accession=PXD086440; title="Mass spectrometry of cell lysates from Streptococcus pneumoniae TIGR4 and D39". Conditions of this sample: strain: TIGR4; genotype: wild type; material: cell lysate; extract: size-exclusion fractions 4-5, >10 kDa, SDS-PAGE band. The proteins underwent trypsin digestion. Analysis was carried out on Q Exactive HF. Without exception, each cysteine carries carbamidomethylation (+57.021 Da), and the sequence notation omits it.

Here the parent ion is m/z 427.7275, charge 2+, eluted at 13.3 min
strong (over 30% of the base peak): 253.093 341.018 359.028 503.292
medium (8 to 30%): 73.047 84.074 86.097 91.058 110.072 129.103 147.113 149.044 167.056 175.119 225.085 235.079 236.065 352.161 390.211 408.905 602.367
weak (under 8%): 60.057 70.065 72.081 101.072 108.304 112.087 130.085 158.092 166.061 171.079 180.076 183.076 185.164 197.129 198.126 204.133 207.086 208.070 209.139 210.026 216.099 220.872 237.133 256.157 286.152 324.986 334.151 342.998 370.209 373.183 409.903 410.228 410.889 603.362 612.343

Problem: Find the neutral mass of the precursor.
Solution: Using (m/z − 1.00728) × 2, the mass is 853.440 Da.

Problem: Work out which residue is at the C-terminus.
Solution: Arginine, R.

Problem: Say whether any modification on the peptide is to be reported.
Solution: No, none to report.

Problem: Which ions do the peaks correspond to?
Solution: y1 at 175.119 | y3 at 390.211 | y4 at 503.292 | y5 at 602.367 | y6^2 at 370.209 | b2 at 253.093 | b3 at 352.161 | y1-NH3 at 158.092 | y2-NH3 at 286.152 | y3-NH3 at 373.183 | b2-H2O at 235.079 | b3-H2O at 334.151 | HV-CO internal at 209.139 | SQ internal at 216.099 | HV internal at 237.133 | immonium V at 72.081 | immonium L/I at 86.097 | immonium Q at 101.072 | immonium H at 110.072 | immonium R-NH3 at 112.087

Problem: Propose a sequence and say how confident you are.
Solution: DHVLSQR - 0.99

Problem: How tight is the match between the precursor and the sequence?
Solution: With a calculated m/z of 427.7276, the error comes to -0.2 ppm.

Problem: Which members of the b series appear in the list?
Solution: b2 and b3.

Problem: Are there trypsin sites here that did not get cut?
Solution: None.

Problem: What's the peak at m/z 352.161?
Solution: m/z 352.161: b3, the first 3 residues (DHV), charge 1+.